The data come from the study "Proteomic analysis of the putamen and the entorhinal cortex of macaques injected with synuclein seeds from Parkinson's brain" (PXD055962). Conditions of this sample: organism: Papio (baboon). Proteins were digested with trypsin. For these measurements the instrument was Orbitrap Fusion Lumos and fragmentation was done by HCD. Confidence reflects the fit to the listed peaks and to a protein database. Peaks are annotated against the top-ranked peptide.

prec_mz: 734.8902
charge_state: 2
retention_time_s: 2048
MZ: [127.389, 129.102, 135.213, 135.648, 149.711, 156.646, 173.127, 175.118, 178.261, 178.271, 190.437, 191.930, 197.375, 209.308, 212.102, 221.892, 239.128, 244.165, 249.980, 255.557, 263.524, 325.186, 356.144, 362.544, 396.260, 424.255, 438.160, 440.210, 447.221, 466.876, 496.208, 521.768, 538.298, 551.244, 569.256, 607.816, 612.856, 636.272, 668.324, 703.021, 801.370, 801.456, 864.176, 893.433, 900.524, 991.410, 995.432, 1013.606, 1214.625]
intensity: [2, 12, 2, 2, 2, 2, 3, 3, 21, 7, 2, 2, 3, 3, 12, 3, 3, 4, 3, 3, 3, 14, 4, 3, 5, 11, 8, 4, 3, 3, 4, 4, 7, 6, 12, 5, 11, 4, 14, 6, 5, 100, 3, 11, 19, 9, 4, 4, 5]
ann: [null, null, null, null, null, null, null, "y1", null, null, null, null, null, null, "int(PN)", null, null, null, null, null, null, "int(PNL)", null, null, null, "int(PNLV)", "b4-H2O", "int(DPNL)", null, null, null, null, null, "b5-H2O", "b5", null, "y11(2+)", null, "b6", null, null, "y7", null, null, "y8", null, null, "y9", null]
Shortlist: {"EDPNLVPSVTNKR": "strong, 90%"}
PTMs: none
Molecular formula: C62H105N19O22
Error: -1.6 ppm
Observed mass: 1467.766 Da
Residues whose order the peaks leave open: E1-D2, P3-N4, P7-K12